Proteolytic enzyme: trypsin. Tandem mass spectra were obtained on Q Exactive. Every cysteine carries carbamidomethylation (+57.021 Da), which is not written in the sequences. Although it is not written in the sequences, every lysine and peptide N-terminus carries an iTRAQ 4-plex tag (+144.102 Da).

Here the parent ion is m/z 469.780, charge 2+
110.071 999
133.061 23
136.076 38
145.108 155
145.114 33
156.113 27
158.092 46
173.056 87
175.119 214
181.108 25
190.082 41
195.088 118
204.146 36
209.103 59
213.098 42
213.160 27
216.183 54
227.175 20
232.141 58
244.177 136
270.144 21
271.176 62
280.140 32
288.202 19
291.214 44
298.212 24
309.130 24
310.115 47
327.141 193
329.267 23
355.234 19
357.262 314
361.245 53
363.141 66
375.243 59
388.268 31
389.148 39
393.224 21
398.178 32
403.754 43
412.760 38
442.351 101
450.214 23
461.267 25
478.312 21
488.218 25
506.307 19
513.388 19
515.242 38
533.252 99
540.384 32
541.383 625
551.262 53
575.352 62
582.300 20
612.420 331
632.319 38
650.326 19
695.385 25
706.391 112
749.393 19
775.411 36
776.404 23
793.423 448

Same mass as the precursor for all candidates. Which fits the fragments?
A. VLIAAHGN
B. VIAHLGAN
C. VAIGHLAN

Option A: VLIAAHGN. b and y ions matched in the spectrum: 12 for A, 6 for B and 4 for C.

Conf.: 98%
Annotated peaks:
* 110.071 = imm. H
* 133.061 = y1
* 145.108 = whole tag
* 173.056 = y2-NH3
* 181.108 = internal AH-CO
* 190.082 = y2
* 195.088 = internal HG
* 209.103 = internal AH
* 216.183 = a1
* 227.175 = internal LI
* 244.177 = b1
* 280.140 = internal AAH
* 298.212 = internal LIA
* 309.130 = y3-H2O
* 310.115 = y3-NH3
* 327.141 = y3
* 329.267 = a2
* 357.262 = b2
* 375.243 = b6++
* 393.224 = internal IAAH
* 398.178 = y4
* 403.754 = b7++
* 442.351 = a3
* 461.267 = prec-NH3++
* 513.388 = a4
* 541.383 = b4
* 582.300 = y6
* 612.420 = b5
* 695.385 = y7